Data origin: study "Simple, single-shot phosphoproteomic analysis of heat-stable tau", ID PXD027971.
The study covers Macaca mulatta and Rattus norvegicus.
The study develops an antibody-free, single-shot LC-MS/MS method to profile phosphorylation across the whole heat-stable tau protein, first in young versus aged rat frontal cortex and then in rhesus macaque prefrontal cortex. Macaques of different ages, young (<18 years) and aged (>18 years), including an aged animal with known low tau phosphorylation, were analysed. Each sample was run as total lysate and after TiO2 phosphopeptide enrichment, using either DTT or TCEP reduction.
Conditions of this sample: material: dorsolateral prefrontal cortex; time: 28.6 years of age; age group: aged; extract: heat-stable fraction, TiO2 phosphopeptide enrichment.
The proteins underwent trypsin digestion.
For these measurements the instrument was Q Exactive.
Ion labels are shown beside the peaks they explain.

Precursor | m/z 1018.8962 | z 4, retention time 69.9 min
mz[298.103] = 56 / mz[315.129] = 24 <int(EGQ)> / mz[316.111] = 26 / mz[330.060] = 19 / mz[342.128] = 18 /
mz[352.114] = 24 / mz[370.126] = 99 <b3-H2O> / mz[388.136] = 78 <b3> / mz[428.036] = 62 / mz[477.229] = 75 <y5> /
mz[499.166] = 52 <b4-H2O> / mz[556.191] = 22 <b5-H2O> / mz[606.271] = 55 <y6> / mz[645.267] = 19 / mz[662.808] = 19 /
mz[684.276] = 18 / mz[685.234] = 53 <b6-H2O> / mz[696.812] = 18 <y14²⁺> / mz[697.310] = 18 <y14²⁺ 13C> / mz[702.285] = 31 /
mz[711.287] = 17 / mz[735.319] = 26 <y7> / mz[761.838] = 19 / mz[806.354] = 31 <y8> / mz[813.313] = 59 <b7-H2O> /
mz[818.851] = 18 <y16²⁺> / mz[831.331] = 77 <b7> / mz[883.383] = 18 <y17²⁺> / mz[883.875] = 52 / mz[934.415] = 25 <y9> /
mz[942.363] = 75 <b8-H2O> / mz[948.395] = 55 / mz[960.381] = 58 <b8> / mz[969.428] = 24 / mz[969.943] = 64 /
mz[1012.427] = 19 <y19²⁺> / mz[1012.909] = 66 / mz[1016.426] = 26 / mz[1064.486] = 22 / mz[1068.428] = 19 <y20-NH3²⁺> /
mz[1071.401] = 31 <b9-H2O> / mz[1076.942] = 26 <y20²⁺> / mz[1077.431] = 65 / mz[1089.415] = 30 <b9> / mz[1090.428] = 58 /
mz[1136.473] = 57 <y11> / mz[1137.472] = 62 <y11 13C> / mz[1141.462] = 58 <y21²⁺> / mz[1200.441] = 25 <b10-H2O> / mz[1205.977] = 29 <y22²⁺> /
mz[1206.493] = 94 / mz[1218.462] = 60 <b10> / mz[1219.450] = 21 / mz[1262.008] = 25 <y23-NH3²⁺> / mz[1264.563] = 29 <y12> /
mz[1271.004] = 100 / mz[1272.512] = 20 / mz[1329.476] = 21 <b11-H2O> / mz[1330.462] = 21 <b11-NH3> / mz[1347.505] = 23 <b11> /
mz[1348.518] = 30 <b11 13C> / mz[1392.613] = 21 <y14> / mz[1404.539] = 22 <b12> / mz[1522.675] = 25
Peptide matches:
1. EEEEGEKEEEEGQEEEEEEEDEGAKSDQAEEGGSEK with an M+1 precursor (likely)
2. EEEEGEKEEEEGQ(+0.98)EEEEEEEDEGAKSDQAEEGGSEK (unlikely)
Measured neutral mass: 4071.556 Da (M+1 peak)